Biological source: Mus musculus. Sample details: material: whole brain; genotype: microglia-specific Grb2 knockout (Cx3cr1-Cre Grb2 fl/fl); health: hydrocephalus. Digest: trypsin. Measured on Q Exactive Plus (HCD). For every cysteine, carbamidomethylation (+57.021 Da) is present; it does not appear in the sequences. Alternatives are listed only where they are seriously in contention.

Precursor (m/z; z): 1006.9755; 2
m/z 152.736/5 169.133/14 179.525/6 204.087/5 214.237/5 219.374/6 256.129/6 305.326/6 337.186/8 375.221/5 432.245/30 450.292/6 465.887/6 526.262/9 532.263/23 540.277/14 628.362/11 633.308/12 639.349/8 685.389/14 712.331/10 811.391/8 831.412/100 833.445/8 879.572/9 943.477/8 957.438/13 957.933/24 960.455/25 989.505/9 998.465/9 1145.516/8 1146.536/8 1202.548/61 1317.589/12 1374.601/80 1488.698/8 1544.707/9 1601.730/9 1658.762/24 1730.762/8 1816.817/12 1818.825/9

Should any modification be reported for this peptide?
None.

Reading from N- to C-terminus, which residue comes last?
R, arginine.

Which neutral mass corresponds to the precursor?
2011.936 Da, the result of (m/z minus 1.00728) times 2.

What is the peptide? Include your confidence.
1. VPSAGGGIGDGGQEPTTGNWR, 99%

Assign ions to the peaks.
169.133 a2; 256.129 int PSA; 337.186 b4-H2O; 526.262 b7; 532.263 y4; 633.308 y5; 639.349 b8; 811.391 b10; 831.412 y7; 957.438 y20 2+; 957.933 y20 2+ M+1; 960.455 y8; 998.465 p-NH3 2+; 1145.516 y10; 1202.548 y11; 1317.589 y12; 1374.601 y13; 1544.707 y15; 1601.730 y16; 1658.762 y17; 1816.817 y19